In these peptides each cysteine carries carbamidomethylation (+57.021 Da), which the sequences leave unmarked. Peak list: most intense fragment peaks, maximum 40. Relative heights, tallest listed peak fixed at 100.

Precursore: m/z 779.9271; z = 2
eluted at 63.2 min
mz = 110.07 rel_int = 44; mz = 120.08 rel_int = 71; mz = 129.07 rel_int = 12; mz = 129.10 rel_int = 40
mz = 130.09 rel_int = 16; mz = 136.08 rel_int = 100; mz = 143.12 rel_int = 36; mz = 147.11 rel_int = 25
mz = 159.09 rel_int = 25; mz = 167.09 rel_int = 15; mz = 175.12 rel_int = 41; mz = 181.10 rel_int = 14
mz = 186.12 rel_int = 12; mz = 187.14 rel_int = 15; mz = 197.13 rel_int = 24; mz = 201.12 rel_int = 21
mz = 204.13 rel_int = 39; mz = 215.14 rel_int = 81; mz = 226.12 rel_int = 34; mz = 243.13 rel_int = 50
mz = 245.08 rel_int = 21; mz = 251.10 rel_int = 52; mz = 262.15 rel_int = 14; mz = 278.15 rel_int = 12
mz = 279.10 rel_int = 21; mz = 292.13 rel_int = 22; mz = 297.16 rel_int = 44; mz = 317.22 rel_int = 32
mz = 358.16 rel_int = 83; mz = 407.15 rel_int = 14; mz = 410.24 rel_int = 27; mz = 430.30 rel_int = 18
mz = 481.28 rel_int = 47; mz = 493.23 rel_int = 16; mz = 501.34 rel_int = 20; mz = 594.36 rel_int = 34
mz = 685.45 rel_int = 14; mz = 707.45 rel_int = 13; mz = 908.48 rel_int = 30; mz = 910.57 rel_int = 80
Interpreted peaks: 129.10 (y1-H2O) | 130.09 (y1-NH3) | 136.08 (imm(Y)) | 147.11 (y1) | 186.12 (y2-H2O) | 204.13 (y2) | 215.14 (a2) | 226.12 (QP internal) | 243.13 (b2) | 245.08 (ED internal) | 251.10 (DY-CO internal) | 279.10 (DY internal) | 292.13 (YQ internal) | 297.16 (PQA internal) | 317.22 (y3) | 358.16 (b3) | 407.15 (DYQ internal) | 410.24 (PQAL internal) | 430.30 (y4) | 481.28 (PQALA internal) | 501.34 (y5) | 594.36 (PQALAI internal) | 685.45 (y7) | 910.57 (y9)
ID: IEDYQPQALAILGK - high, 99%
Mods: none | Precursor error: -0.4 ppm | Share of listed intensity explained: 70% | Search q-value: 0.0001 | Taxon: Escherichia coli | Precursor neutral mass: 1557.840 Da

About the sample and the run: The sample material stems from Escherichia coli. Digestion protease: trypsin. Setup: Q Exactive, HCD.